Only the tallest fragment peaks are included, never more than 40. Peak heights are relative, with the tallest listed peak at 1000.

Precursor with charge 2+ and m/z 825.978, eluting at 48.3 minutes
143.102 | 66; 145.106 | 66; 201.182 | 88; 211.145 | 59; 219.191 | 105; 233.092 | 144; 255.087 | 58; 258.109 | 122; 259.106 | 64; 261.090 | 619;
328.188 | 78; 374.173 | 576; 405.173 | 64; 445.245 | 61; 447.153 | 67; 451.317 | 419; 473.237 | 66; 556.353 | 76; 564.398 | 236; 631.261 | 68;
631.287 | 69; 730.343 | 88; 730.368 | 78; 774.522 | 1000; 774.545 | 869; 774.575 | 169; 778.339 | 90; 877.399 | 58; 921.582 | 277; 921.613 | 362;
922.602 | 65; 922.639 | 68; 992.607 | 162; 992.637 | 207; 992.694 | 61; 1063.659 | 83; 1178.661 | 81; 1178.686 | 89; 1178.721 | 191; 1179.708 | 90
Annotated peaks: y(1) +K[iTRAQ8plex] (451.32); y(2) +L (564.40); y(4) +PL (774.55); y(5) +F (921.61); y(6) +A (992.64); y(8) +DA (1178.72); b(2) +ME (261.09); b(3) +L (374.17); b(4) +V (473.24); b(7) +DAA (730.34); b(8) +F (877.40); a(2) (233.09); a(4) (445.25); internal PL (211.15); internal DAA (258.11); internal LVD (328.19); internal DAAF (405.17)
Likeliest peptide: MELVDAAFPLLK[iTRAQ8plex] (confidence 99%)
Share of listed intensity explained: 58%
Backbone bonds with an ion: 8 of 11
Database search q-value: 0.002
Order taken from the database: M1-E2, D5-A6, P9-L10

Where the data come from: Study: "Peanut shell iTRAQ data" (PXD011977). Species of origin: Arachis hypogaea. Recorded for this sample: run type: fraction series; material: shell; extract: high-pH reversed-phase peptide fraction; itraq channels: mixed treatment conditions. Digestion protease: trypsin. MS/MS acquired on TripleTOF 5600.